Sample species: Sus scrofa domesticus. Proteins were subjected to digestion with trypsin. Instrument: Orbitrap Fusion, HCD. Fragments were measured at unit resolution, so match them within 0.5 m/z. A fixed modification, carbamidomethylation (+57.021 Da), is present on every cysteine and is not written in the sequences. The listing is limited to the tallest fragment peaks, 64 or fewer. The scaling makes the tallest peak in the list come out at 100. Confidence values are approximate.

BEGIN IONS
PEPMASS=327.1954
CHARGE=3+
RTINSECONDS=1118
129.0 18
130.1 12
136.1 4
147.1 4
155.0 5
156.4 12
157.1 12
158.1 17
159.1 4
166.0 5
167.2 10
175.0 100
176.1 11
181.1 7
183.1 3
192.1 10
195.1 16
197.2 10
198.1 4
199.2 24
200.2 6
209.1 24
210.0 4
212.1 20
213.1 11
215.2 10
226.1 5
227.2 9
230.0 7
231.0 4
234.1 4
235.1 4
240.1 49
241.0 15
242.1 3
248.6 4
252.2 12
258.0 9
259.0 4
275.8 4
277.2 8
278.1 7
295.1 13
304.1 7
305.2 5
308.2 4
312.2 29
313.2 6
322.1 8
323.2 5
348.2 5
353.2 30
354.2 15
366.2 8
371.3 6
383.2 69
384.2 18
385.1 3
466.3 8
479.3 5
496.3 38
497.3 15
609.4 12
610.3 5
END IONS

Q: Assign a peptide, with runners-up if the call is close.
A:
- QEILLAHR 99%

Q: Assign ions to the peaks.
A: y1-NH3 158.1; y1 175.0; y3++ 192.1; y2 312.2; b3-H2O 353.2; y3-NH3 366.2; b3 371.3; y3 383.2; y3 M+1 384.2; b4-H2O 466.3; y4 496.3; y4 M+1 497.3; y5 609.4; y5 M+1 610.3

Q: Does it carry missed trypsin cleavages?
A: No missed cleavages.